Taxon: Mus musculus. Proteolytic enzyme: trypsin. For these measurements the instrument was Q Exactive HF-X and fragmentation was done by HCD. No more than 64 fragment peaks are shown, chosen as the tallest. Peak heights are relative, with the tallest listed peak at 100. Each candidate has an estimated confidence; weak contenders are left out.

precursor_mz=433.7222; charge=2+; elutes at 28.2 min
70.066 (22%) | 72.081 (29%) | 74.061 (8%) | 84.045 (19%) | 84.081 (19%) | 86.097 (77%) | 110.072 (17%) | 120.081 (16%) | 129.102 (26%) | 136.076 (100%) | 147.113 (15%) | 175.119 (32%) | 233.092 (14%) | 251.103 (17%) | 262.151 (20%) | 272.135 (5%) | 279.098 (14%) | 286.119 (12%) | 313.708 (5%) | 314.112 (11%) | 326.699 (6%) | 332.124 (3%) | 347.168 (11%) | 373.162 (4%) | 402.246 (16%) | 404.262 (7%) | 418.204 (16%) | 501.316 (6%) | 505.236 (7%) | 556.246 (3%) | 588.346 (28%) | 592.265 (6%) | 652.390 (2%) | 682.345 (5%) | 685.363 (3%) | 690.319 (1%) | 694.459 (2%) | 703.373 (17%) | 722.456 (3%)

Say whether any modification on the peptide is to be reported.
Nope.

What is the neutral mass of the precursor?
865.430 Da, the result of (m/z minus 1.00728) times 2.

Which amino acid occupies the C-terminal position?
That is arginine (R).

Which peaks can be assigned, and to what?
y1 at 175.119 | y3 at 402.246 | y4 at 501.316 | y5 at 588.346 | y6 at 703.373 | b2 at 279.098 | y2-NH3 at 272.135 | y6-H2O at 685.363 | a2 at 251.103 | immonium V at 72.081 | immonium L/I at 86.097 | immonium Y at 136.076

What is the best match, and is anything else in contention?
YDSVINR (confident, 99%)

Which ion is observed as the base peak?
The ion observed at m/z 136.076 is immonium Y. It represents the immonium ion of tyrosine.